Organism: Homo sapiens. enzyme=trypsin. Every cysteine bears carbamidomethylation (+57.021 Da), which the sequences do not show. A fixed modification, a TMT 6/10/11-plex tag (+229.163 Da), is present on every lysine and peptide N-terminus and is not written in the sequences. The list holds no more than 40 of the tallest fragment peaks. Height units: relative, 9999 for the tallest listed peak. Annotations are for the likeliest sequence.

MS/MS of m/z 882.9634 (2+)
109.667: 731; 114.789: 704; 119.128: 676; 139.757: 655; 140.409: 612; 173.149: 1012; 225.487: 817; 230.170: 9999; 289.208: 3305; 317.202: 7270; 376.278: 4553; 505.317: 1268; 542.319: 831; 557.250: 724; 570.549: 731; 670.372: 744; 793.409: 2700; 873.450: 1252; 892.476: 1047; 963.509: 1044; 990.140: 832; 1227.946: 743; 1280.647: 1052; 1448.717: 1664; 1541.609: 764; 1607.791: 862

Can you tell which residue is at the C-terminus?
K = lysine.

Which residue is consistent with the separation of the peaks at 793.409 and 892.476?
Delta = 99.067; match: valine (V) (residue mass 99.068).

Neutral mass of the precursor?
1763.912 Da, found by subtracting 1.00728 from the m/z and multiplying the difference by 2.

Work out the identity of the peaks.
* 376.278 = y1
* 505.317 = y2
* 793.409 = y4
* 892.476 = y5
* 963.509 = y6
* 1280.647 = y9
* 1448.717 = y11
* 317.202 = b1
* 873.450 = b7
* 289.208 = a1
* 230.170 = tag ion

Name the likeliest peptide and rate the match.
SPATSEAVCQEK 0.99

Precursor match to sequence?
Expected m/z 882.9637; deviation -0.4 ppm.